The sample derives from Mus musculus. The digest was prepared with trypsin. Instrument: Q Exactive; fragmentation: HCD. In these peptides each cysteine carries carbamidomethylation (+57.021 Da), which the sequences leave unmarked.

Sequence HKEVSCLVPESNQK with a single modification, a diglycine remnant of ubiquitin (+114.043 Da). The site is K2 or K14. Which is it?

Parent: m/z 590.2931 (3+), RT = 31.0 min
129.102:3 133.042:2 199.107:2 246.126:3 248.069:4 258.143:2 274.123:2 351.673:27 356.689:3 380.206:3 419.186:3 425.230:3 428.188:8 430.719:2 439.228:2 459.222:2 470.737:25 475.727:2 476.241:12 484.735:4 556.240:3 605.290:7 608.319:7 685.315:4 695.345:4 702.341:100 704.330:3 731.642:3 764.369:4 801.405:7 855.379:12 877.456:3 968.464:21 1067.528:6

It is K2, and not K14, that fits y6++ at 351.673, y6+ at 702.341 and b7+ at 968.464. Position of the modification: K2. Written out: HK[GG]EVSCLVPESNQK.

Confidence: 0.99
Identified fragments:
y1-H2O+: 129.102
immonium C(cam): 133.042
b3-H2O++: 246.126
int(SC): 248.069
y2-NH3+: 258.143
int(CL): 274.123
y6++: 351.673
b2+: 380.206
b6-H2O++: 419.186
b6++: 428.188
y4-NH3+: 459.222
b7-H2O++: 475.727
y4+: 476.241
b7++: 484.735
y5+: 605.290
b4+: 608.319
y6-NH3+: 685.315
b5+: 695.345
y6+: 702.341
y7+: 801.405
b6+: 855.379
b7+: 968.464
b8+: 1067.528